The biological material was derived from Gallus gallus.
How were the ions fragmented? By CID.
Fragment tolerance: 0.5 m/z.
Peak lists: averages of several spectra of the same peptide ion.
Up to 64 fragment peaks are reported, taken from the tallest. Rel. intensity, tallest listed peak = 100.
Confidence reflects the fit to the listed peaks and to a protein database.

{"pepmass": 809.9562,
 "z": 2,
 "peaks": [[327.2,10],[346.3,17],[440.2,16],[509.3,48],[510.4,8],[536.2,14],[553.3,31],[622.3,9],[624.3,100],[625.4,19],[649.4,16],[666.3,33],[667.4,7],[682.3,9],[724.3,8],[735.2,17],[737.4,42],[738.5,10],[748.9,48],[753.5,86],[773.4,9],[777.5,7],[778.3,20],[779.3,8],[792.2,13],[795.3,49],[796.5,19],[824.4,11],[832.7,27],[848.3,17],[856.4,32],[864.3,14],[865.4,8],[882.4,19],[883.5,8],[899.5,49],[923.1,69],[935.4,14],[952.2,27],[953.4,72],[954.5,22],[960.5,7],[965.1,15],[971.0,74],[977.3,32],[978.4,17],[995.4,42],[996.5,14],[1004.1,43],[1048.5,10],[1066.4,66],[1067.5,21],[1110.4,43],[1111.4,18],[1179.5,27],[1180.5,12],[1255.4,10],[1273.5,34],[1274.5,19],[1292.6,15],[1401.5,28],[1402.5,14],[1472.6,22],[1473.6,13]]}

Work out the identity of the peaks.
m/z 346.3: y3
m/z 509.3: y4
m/z 624.3: y5
m/z 737.4: y6
m/z 824.4: y7
m/z 953.4: y8
m/z 1066.4: y9
m/z 1179.5: y10
m/z 1292.6: y11
m/z 753.5: y13 2+
m/z 327.2: b3
m/z 440.2: b4
m/z 553.3: b5
m/z 666.3: b6
m/z 795.3: b7
m/z 882.4: b8
m/z 995.4: b9
m/z 1110.4: b10
m/z 1273.5: b11
m/z 1401.5: b12
m/z 1472.6: b13
m/z 935.4: y8-H2O
m/z 536.2: b5-NH3
m/z 649.4: b6-NH3
m/z 777.5: b7-H2O
m/z 778.3: b7-NH3
m/z 864.3: b8-H2O
m/z 510.4: y4 iso1
m/z 625.4: y5 iso1
m/z 667.4: b6 iso1
m/z 738.5: y6 iso1
m/z 779.3: b7-NH3 iso1
m/z 883.5: b8 iso1
m/z 954.5: y8 iso1
m/z 996.5: b9 iso1
m/z 1067.5: y9 iso1
m/z 1111.4: b10 iso1
m/z 1180.5: y10 iso1
m/z 1274.5: b11 iso1
m/z 1402.5: b12 iso1
m/z 1473.6: b13 iso1

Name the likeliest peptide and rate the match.
* INVLLLESLDYQAK	high, 99%

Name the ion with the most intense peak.
m/z 624.3 corresponds to y5, i.e. the last 5 residues (DYQAK), charge 1+.

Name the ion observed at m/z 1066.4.
The peak at m/z 1066.4 is y9: the last 9 residues (LESLDYQAK), charge 1+.

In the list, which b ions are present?
b3, b4, b5, b6, b7, b8, b9, b10, b11, b12 and b13.